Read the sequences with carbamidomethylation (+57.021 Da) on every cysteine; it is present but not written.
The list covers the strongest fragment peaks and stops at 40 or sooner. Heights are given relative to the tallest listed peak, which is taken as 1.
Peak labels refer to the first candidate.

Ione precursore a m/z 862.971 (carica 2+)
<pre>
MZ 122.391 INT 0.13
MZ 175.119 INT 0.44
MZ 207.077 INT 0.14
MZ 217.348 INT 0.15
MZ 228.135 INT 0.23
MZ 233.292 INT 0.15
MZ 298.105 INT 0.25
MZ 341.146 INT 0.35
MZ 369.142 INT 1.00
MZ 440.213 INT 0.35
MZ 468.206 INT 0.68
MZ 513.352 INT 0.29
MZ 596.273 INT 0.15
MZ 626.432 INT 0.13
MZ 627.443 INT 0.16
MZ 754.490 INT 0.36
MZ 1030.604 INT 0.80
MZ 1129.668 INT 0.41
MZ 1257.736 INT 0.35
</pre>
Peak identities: 175.119 y1, 513.352 y4, 626.432 y5, 754.490 y7, 1030.604 y9, 1129.668 y10, 1257.736 y11, 298.105 b3, 369.142 b4, 468.206 b5, 596.273 b6, 341.146 a4, 440.213 a5, 228.135 internal VQ
Peptide call: (-17.03)-QEGAVQVFEGALPIKR
Assignment confidence: almost certain
Elemental formula: C78H125N21O23; Calculated mass: 1723.9257 Da; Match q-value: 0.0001; From protein: Polyisoprenoid-binding protein (H16_A3122, Q0K724); Organism: Cupriavidus necator; Precursor neutral mass: 1723.927 Da; Residues whose order the peaks leave open: Q1-G3, F8-E9, G10-A11, P13-K15

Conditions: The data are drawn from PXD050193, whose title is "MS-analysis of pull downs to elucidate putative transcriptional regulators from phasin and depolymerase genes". This sample is of Cupriavidus necator H16 origin. Sample details: strain: Re2058/pCB113 (derived from H16); material: promoter pull-down eluate from crude protein extract; medium: mineral salts medium with canola oil and urea; treatment: promoter DNA pull-down. Protein digestion was performed with trypsin. Data were collected on Q Exactive HF. The peak lists were processed by MaxQuant, which moves fragments of known charge to their 1+ m/z.